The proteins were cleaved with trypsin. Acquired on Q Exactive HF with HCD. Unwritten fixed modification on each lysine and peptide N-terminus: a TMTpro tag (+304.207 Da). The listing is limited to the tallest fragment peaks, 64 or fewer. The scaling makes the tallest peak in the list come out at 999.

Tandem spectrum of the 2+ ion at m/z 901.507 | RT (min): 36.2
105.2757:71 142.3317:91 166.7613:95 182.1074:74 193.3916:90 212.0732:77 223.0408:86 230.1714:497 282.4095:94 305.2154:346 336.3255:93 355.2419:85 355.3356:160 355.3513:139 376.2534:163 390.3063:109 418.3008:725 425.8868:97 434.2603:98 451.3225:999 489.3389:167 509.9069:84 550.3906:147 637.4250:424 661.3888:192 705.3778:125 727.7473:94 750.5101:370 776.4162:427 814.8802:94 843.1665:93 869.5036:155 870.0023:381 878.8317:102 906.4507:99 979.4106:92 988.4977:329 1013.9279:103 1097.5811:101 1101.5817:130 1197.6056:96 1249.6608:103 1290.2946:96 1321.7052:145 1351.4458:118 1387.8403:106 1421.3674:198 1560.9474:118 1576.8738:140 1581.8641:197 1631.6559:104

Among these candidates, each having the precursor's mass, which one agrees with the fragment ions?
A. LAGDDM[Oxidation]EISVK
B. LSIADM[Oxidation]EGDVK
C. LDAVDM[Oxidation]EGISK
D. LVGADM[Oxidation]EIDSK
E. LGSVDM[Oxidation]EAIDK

A, LAGDDM[Oxidation]EISVK.

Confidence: confident, 99%
Peak annotations: 305.22 [cleaved tag], 390.31 [a(1)+], 418.30 [b(1)+], 451.32 [y(1)+], 489.34 [b(2)+], 550.39 [y(2)+], 637.43 [y(3)+], 661.39 [b(4)+], 750.51 [y(4)+], 776.42 [b(5)+], 869.50 [precursor-CH4SO++], 988.50 [b(7)-CH4SO+], 1101.58 [b(8)-CH4SO+], 1249.66 [y(9)-CH4SO+]